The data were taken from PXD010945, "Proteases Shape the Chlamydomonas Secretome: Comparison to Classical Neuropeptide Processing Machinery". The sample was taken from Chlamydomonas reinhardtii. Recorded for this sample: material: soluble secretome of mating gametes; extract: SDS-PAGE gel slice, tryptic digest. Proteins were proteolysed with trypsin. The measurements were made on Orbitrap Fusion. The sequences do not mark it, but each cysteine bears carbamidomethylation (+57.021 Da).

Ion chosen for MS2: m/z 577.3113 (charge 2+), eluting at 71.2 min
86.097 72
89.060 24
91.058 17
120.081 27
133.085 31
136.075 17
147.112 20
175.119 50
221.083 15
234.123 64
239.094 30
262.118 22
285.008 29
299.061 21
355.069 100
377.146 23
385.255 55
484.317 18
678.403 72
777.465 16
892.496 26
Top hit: NFDVGHVPLR, high
Modified residues: none
Molecular formula: C52H80N16O14
Theoretical neutral mass: 1152.6040 Da
Mass error: +3.5 ppm
Organism: Chlamydomonas reinhardtii
Neutral mass: 1152.608 Da
Residues the ladder does not order: N1-F2, G5-H6, P8-L9
Interpreted peaks:
  86.097 imm. L/I
  120.081 imm. F
  175.119 y1
  234.123 a2
  262.118 b2
  377.146 b3
  385.255 y3
  484.317 y4
  678.403 y6
  777.465 y7
  892.496 y8